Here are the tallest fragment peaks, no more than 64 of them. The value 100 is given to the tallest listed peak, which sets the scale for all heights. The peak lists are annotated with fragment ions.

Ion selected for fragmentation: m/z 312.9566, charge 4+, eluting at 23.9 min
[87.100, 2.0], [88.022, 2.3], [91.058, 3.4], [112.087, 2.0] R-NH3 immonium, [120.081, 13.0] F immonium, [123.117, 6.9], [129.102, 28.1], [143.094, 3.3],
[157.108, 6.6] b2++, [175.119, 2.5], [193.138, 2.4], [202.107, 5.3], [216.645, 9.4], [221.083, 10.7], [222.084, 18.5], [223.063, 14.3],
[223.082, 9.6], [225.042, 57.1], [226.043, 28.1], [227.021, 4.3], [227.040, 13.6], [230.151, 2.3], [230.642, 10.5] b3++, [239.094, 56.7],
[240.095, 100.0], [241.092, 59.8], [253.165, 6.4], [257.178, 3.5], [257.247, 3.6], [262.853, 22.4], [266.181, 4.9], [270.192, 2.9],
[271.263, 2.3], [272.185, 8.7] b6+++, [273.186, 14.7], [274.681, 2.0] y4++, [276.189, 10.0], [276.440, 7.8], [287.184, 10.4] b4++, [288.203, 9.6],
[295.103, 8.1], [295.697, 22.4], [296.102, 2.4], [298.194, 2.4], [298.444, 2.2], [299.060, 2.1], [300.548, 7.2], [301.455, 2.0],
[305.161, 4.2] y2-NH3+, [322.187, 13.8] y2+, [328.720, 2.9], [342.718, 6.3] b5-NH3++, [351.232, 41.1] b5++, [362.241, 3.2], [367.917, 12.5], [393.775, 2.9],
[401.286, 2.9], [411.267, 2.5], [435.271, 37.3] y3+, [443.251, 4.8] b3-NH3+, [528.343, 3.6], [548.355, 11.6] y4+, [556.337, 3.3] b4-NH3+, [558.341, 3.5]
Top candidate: RRFLKLLRF (0.99)
Chemical formula: C60H101N19O10; Calculated monoisotopic mass: 1247.7979 Da; Intensity explained: 22%; Backbone bonds with an ion: 6 of 8; From protein: NADH dehydrogenase [ubiquinone] 1 beta subcomplex subunit 5, mitochondrial (NDUFB5, O43674); Protein positions: 65-73

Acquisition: The sample material stems from Homo sapiens. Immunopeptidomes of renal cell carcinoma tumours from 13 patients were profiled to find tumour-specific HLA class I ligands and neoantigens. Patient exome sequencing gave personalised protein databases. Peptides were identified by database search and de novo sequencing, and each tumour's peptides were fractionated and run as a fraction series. Recorded for this sample: material: kidney tumour tissue; clinical group: renal cell carcinoma; extract: HLA class I immunopeptides (W6/32 immunoprecipitation); fraction: 7. The samples were not digested with a protease. Spectra from Q Exactive HF.